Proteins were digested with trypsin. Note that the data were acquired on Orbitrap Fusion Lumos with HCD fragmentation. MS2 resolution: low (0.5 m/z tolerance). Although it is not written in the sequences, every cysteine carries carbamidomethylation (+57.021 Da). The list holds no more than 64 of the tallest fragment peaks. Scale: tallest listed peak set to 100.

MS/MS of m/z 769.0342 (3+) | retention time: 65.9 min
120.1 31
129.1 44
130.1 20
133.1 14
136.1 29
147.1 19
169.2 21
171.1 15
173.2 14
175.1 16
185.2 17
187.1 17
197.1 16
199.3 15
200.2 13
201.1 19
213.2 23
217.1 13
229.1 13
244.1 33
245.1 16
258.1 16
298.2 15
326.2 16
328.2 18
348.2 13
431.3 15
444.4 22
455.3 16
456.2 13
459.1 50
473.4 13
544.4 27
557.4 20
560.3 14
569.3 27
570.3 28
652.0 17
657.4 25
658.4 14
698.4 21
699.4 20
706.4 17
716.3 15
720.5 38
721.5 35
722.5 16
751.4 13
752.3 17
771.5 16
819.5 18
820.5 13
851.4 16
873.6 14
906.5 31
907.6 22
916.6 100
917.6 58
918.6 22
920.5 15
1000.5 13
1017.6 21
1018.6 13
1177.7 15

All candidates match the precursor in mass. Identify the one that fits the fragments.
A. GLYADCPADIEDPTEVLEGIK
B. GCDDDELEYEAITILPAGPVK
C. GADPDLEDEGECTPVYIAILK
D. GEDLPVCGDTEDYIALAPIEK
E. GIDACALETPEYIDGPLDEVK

Pick C, GADPDLEDEGECTPVYIAILK. Tally of matched b and y ions: 5 for A, 3 for B, 16 for C, 6 for D and 2 for E.

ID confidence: confident, 99%
Assignments: 129.1 = b(2), 136.1 = imm Y, 147.1 = y(1), 244.1 = b(3), 444.4 = y(4), 459.1 = y(8) 2+, 557.4 = y(5), 569.3 = b(6), 698.4 = b(7), 720.5 = y(6), 819.5 = y(7), 916.6 = y(8), 917.6 = y(8) isotope, 1017.6 = y(9), 1018.6 = y(9) isotope, 1177.7 = y(10)